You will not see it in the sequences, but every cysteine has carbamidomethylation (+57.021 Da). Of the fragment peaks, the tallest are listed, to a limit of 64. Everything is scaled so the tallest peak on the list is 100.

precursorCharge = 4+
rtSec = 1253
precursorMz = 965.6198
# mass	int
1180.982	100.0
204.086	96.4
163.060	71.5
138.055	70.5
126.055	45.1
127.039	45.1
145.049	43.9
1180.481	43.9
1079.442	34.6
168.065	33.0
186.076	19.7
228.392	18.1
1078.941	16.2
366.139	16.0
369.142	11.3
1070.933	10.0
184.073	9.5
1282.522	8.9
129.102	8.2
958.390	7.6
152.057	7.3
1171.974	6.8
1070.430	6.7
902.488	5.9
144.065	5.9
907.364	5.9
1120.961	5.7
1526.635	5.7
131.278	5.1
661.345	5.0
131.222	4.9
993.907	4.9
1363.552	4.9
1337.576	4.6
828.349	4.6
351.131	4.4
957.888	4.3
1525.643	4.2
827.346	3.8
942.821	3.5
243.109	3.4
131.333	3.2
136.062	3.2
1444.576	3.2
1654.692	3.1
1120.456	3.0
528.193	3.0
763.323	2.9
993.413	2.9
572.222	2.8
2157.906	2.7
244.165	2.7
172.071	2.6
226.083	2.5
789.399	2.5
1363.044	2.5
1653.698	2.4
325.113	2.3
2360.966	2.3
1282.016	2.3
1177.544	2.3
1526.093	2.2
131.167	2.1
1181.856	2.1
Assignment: GN(HexNAc2Hex8)ATCGAGMCCDLQTCRPK
Assignment confidence: highly likely, 90%
Mods: an N-glycan of composition HexNAc2Hex8 on N2 | Monoisotopic mass: 3858.4503 Da | Mass error: -0.1 ppm | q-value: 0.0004
Fragment matches:
mz,ion
129.10,y1-H2O
138.06,oxonium HexNAc fragment
144.07,oxonium HexNAc fragment
168.07,oxonium HexNAc-2H2O
172.07,b2
186.08,oxonium HexNAc-H2O
204.09,oxonium HexNAc
226.08,b3-NH3
243.11,b3
244.17,y2
366.14,oxonium HexHexNAc
528.19,oxonium Hex2HexNAc
661.35,y5
763.32,y12^2
789.40,y6
827.35,y14^2
902.49,y7
907.36,y15^2
957.89,y16^2
958.39,y16^2+i
993.41,y17^2
993.91,y17^2+i
1078.94,Y0^2
1079.44,Y0^2+i
1177.54,y9
1180.48,Y1^2
1180.98,Y1^2+i
1282.02,Y2^2
1337.58,y10
1363.04,Y3^2
1363.55,Y3^2+i
1525.64,y12
1526.64,y12+i
1653.70,y14
1654.69,y14+i

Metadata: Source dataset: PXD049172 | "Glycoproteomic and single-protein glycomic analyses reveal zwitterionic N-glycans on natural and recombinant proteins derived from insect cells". Species in the dataset: Spodoptera frugiperda and Trichoplusia ni. Qualitative glycoproteomic survey of the native N-glycoproteome of insect cell lines used for recombinant protein production, looking for non-human glycan features such as phosphorylcholine and glucuronic acid. Whole-cell tryptic digests were enriched for glycopeptides by ion-pairing HILIC, and individual fractions were analysed by LC-MS/MS. These runs are fractions of a single pooled Sf9 sample. The sample: strain: Sf9; material: whole cell lysate; medium: IPL-41 medium without additives; time: 4 days; extract: tryptic glycopeptides, IP-HILIC enriched; fraction: IP-HILIC fraction 39. Digested with trypsin. Instrument of acquisition: Orbitrap Exploris 480.